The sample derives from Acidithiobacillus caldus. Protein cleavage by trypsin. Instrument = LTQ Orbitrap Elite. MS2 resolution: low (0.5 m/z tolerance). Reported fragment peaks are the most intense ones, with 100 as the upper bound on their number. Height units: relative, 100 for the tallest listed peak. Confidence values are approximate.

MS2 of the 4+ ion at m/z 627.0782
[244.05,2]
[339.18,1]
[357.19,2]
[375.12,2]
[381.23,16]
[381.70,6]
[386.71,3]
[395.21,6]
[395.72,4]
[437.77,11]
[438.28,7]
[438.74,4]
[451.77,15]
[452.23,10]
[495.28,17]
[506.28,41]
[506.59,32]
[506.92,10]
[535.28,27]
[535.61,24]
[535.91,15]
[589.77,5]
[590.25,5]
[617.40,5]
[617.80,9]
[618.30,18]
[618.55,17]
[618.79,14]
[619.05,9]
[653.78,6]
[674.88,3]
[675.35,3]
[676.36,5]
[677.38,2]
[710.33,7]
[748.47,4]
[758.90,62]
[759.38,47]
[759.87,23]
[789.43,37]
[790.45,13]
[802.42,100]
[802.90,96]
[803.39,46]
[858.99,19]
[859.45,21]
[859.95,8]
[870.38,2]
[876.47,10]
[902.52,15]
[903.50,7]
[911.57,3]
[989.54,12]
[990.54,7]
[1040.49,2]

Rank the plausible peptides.
YLRDQIISPLQGETAHFPTYR
Match confidence: high

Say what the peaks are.
| m/z | ion |
|---|---|
| 589.77 | y10++ |
| 710.33 | y12++ |
| 758.90 | y13++ |
| 506.28 | y13+++ |
| 802.42 | y14++ |
| 535.61 | y14+++ |
| 858.99 | y15++ |
| 676.36 | b5 |
| 789.43 | b6 |
| 395.21 | b6++ |
| 902.52 | b7 |
| 451.77 | b7++ |
| 989.54 | b8 |
| 495.28 | b8++ |
| 748.47 | b13-H2O++ |
| 677.38 | b5 13C |
| 790.45 | b6 13C |
| 903.50 | b7 13C |
| 990.54 | b8 13C |

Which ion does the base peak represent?
m/z 802.42 is identified as y14++, representing the last 14 residues (SPLQGETAHFPTYR), charge 2+.